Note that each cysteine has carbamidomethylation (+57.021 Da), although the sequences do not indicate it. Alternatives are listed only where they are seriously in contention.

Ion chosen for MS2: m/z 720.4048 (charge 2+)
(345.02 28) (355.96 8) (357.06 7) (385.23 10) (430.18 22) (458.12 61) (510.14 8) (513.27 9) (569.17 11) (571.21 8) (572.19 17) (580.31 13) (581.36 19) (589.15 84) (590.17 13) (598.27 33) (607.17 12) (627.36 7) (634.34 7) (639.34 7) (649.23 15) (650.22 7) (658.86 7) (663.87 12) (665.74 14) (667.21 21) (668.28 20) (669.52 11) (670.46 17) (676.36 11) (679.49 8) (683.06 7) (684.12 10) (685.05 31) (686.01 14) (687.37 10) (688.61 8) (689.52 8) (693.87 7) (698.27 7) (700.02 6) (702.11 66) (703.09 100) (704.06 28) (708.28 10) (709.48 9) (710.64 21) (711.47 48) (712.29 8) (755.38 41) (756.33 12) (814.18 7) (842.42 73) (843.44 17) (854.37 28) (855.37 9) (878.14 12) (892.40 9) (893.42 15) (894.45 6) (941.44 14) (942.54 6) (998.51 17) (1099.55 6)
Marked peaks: 385.23: y(3) | 755.38: y(6) | 842.42: y(7) | 941.44: y(8) | 998.51: y(9) | 1099.55: y(10) | 663.87: y(12) 2+ | 598.27: b(6) | 580.31: b(6)-H2O | 581.36: b(6)-NH3 | 711.47: prec-H2O 2+ | 756.33: y(6) isotope | 843.44: y(7) isotope
Hits:
* LINTGVSPCLPLR, probability 0.50
* LLNTGVSPCLPLR, probability 0.50
Precursor neutral mass: 1438.795 Da

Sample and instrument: Proteolysis: trypsin. Method used for fragmentation: CID. Fragments were measured at unit resolution, so match them within 0.5 m/z.